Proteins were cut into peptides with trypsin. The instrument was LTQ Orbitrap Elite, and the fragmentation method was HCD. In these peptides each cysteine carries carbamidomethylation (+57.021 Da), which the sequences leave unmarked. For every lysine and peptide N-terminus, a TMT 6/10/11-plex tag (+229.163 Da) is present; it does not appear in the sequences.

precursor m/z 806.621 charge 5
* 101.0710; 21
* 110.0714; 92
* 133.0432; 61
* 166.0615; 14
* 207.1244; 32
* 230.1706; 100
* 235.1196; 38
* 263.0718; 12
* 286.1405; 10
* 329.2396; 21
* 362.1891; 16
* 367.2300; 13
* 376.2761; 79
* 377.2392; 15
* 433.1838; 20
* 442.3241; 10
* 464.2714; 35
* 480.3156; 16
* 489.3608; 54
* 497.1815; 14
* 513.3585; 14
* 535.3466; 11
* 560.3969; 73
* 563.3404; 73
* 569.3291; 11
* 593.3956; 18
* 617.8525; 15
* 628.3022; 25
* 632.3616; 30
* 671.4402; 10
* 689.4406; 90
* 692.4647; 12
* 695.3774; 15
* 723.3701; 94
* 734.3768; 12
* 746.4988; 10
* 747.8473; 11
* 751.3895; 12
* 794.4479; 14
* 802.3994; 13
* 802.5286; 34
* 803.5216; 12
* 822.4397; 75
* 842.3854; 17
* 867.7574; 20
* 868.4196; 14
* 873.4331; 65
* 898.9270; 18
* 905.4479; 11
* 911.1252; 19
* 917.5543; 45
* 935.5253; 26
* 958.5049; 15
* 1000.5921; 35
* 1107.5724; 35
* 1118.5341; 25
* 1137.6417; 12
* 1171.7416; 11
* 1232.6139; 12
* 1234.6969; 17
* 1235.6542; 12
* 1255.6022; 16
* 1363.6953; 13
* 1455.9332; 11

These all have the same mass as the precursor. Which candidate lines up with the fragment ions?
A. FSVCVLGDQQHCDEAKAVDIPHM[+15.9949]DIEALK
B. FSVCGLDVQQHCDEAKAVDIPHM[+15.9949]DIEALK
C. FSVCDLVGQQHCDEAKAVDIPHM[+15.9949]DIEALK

Chosen: A (FSVCVLGDQQHCDEAKAVDIPHM[+15.9949]DIEALK). Matching b and y ions: 16 for A, 14 for B and 14 for C.

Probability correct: 98%
Ions assigned: y1 376.2761; y2 489.3608; y3 560.3969; y4 689.4406; y5 802.5286; y6 917.5543; b1 377.2392; b2 464.2714; b3 563.3404; b4 723.3701; b5 822.4397; b6 935.5253; b8 1107.5724; b10 1363.6953; b19+++ 873.4331; b20+++ 911.1252; y7-CH4SO 1000.5921; y8-CH4SO 1137.6417; y9-CH4SO 1234.6969; a3 535.3466; a4 695.3774; a5 794.4479; internal PH-CO 207.1244; internal PH 235.1196; internal M[+15.9949]D 263.0718; internal LGD 286.1405; internal PHM[+15.9949]D 497.1815; immonium Q 101.0710; immonium H 110.0714; immonium C(cam) 133.0432; whole tag 230.1706